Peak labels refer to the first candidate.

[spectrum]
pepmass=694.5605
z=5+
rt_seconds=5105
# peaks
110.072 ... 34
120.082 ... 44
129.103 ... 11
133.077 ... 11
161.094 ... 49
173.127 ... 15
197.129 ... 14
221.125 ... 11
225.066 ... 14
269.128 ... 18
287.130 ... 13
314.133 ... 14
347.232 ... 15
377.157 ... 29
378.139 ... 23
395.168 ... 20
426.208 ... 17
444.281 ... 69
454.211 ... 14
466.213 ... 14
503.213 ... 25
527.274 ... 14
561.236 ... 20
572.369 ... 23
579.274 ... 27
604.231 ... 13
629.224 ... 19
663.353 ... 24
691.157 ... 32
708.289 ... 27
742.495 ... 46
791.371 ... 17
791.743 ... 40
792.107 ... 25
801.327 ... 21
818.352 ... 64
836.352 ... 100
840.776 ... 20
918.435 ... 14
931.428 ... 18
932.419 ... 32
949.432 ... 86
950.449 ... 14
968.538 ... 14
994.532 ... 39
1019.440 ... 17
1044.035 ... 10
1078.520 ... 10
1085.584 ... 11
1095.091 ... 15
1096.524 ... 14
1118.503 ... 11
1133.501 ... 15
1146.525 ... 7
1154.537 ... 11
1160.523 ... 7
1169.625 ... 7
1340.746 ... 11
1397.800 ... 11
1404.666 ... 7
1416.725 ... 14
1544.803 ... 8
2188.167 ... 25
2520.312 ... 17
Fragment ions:
* 110.072 = H immonium
* 120.082 = F immonium
* 129.103 = y1-18
* 314.133 = internal PES
* 347.232 = y3
* 377.157 = b3-18
* 378.139 = b3-17
* 395.168 = b3
* 444.281 = y4
* 466.213 = b8-18^2
* 572.369 = y5
* 604.231 = b5-17
* 663.353 = y18^3
* 691.157 = precursor-17^5
* 708.289 = b6
* 742.495 = y7
* 791.743 = y22^3
* 818.352 = b7-18
* 836.352 = b7
* 840.776 = y23^3
* 931.428 = b8-18
* 932.419 = b8-17
* 949.432 = b8
* 994.532 = y18^2
* 1085.584 = y20-18^2
* 1096.524 = b9
* 1397.800 = y13
* 2188.167 = y20
* 2520.312 = y23
Likeliest peptide: QEHPESQIFGQTVTTNHHGELENLGIKPSLK 90%
Mods: none
Calculated monoisotopic mass: 3467.7433 Da
Error: +6.6 ppm
Intensity explained: 63%
Cleavages seen: 12 of 30
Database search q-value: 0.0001
Precursor neutral mass: 3467.766 Da
Residues the ladder does not order: Q1-H3, P4-S6, G10-Q11, T12-V13, T14-H18, G19-L24, G25-I26, S29-K31

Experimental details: Sample organism: Arabidopsis thaliana. Enzyme: trypsin. Instrument | TripleTOF 5600.